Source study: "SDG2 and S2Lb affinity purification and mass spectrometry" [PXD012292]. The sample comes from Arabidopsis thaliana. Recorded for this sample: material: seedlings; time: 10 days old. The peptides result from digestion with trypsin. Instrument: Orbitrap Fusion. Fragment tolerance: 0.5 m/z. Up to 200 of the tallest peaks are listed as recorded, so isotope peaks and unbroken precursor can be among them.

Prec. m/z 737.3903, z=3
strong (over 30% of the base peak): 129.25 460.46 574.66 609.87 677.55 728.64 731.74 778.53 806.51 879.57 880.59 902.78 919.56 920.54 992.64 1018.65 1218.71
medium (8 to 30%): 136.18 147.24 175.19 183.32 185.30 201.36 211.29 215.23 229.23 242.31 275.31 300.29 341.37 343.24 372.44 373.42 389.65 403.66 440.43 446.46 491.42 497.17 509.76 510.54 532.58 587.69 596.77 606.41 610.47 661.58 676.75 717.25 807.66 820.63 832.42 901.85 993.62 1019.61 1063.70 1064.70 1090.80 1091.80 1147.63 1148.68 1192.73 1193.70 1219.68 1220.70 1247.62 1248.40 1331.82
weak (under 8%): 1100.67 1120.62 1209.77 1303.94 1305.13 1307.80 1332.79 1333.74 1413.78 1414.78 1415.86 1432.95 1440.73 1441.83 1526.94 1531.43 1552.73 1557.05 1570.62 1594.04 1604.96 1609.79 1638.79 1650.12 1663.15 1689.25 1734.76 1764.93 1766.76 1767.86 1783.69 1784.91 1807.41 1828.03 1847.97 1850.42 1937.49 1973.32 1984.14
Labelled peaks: y1 +K = 147.24 | y2 +K = 275.31 | y5 +TTE = 606.41 | y6 +A = 677.55 | y7 +T = 778.53 | y8 +T = 879.57 | y8++ = 440.43 | y9 +I = 992.64 | y9++ = 497.17 | y10 +A = 1063.70 | y10++ = 532.58 | y11 +E = 1192.73 | y11++ = 596.77 | y15++ = 832.42 | b6 = 806.51 | b6++ = 403.66 | b7 +L = 919.56 | b7++ = 460.46 | b8 +V = 1018.65 | b8++ = 509.76 | b9 +E = 1147.63 | b9++ = 574.66 | b10 +A = 1218.71 | b10++ = 609.87 | b11 +I = 1331.82 | b12 +T = 1432.95 | b12++ = 717.25 | b14 +TA = 1604.96 | y1-H2O = 129.25 | b12-H2O = 1414.78 | prec-H2O+++ = 731.74 | Y immonium = 136.18 | b6 isotope = 807.66 | y8 isotope = 880.59 | b7 isotope = 920.54 | y9 isotope = 993.62 | b8 isotope = 1019.61 | y10 isotope = 1064.70 | b9 isotope = 1148.68 | y11 isotope = 1193.70 | b10 isotope = 1219.68 | b11 isotope = 1332.79 | b12-H2O isotope = 1415.86
ID: VRYEEELVEAITTATTEKK
ID confidence: near certain, 99%
Mods: none
Molecular formula: C96H160N24O35
Monoisotopic mass: 2209.1478 Da
Precursor mass error: +0.6 ppm
Share of listed intensity explained: 71%
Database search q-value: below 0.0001